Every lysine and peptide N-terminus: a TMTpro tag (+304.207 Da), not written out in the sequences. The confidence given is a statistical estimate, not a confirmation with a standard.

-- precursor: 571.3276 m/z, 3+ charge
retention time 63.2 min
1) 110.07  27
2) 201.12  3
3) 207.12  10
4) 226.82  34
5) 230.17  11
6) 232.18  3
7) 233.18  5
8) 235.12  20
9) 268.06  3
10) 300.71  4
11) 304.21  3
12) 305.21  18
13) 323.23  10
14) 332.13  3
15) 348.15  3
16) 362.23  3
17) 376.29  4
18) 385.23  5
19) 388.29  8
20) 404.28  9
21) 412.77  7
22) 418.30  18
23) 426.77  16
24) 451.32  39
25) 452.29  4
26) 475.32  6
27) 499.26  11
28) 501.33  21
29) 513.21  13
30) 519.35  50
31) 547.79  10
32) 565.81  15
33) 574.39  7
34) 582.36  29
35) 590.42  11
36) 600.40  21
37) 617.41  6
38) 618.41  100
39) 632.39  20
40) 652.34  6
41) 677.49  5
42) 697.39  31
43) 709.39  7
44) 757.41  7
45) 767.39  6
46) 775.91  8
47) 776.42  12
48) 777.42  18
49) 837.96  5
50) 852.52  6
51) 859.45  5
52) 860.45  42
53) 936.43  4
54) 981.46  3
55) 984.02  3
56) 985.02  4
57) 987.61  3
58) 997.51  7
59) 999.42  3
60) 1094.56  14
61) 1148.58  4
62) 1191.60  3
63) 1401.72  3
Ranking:
1) LTVPHYDMK 99%
Mods: only the fixed ones
Chemical formula: C66[13C]14H128N14[15N]4O20S
Monoisotopic mass: 1710.9624 Da
Precursor error: -0.8 ppm
Intensity explained: 66%
Cleavages seen: 8 of 8
Order not fixed by the main ion series: none
Peak assignments:
1) 110.07  27 (imm H)
2) 201.12  3 (internal TV)
3) 207.12  10 (internal PH-CO)
4) 226.82  34 (unassigned)
5) 230.17  11 (unassigned)
6) 232.18  3 (unassigned)
7) 233.18  5 (unassigned)
8) 235.12  20 (internal PH)
9) 268.06  3 (unassigned)
10) 300.71  4 (unassigned)
11) 304.21  3 (unassigned)
12) 305.21  18 (tag ion)
13) 323.23  10 (unassigned)
14) 332.13  3 (unassigned)
15) 348.15  3 (unassigned)
16) 362.23  3 (unassigned)
17) 376.29  4 (unassigned)
18) 385.23  5 (unassigned)
19) 388.29  8 (unassigned)
20) 404.28  9 (unassigned)
21) 412.77  7 (unassigned)
22) 418.30  18 (b1+)
23) 426.77  16 (b5++)
24) 451.32  39 (y1+)
25) 452.29  4 (unassigned)
26) 475.32  6 (unassigned)
27) 499.26  11 (y5++)
28) 501.33  21 (b2-H2O+)
29) 513.21  13 (internal PHYD)
30) 519.35  50 (b2+)
31) 547.79  10 (y6++)
32) 565.81  15 (b7++)
33) 574.39  7 (unassigned)
34) 582.36  29 (y2+)
35) 590.42  11 (a3+)
36) 600.40  21 (b3-H2O+)
37) 617.41  6 (unassigned)
38) 618.41  100 (b3+)
39) 632.39  20 (unassigned)
40) 652.34  6 (unassigned)
41) 677.49  5 (unassigned)
42) 697.39  31 (y3+)
43) 709.39  7 (unassigned)
44) 757.41  7 (unassigned)
45) 767.39  6 (unassigned)
46) 775.91  8 (unassigned)
47) 776.42  12 (unassigned)
48) 777.42  18 (unassigned)
49) 837.96  5 (unassigned)
50) 852.52  6 (b5+)
51) 859.45  5 (unassigned)
52) 860.45  42 (y4+)
53) 936.43  4 (unassigned)
54) 981.46  3 (unassigned)
55) 984.02  3 (unassigned)
56) 985.02  4 (unassigned)
57) 987.61  3 (unassigned)
58) 997.51  7 (y5+)
59) 999.42  3 (unassigned)
60) 1094.56  14 (y6+)
61) 1148.58  4 (unassigned)
62) 1191.60  3 (unassigned)
63) 1401.72  3 (unassigned)

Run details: Proteins were cut into peptides with trypsin. MS used: Orbitrap Fusion Lumos.